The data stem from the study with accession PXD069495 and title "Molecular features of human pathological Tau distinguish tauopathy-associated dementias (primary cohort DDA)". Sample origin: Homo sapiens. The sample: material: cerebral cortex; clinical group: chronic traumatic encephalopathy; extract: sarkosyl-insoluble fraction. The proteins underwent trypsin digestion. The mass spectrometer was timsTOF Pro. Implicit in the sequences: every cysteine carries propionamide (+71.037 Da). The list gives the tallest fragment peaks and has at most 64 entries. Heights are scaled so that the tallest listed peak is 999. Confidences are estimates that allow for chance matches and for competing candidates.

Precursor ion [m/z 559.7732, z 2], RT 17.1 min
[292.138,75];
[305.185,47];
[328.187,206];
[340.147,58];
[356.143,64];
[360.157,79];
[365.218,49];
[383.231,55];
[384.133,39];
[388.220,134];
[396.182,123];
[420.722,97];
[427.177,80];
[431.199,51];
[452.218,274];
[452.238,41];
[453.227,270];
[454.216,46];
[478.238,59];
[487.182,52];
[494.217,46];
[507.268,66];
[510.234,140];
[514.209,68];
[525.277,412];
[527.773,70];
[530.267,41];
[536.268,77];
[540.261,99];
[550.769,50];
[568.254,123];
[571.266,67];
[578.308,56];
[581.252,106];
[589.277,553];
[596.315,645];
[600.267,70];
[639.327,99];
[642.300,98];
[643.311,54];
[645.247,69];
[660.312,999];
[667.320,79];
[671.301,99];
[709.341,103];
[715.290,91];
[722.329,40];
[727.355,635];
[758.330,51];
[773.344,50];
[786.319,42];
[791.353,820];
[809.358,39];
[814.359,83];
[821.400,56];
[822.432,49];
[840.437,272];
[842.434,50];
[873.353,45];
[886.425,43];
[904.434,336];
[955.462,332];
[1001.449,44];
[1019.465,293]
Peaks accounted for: 571.27 y4+; 791.35 y6+ +YG; 396.18 y6++; 1019.47 y8+ +EV; 510.23 y8++; 328.19 b3+ +VEV; 722.33 b6+ +YGC; 809.36 b7+ +S; 773.34 y6-H2O+; 1001.45 y8-H2O+; 530.27 b5-H2O+; 550.77 p-H2O++
Proposed peptides:
#1 VEVYGCSYK (prob. 90%)
Error: +18.3 ppm | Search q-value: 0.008 | From protein: Contactin-associated protein-like 5 (CNTNAP5, Q8WYK1) | Protein positions: 169-177 | Measured neutral mass: 1117.532 Da | Stretches of unproven order: E2-V3, Y4-G5, Y8-K9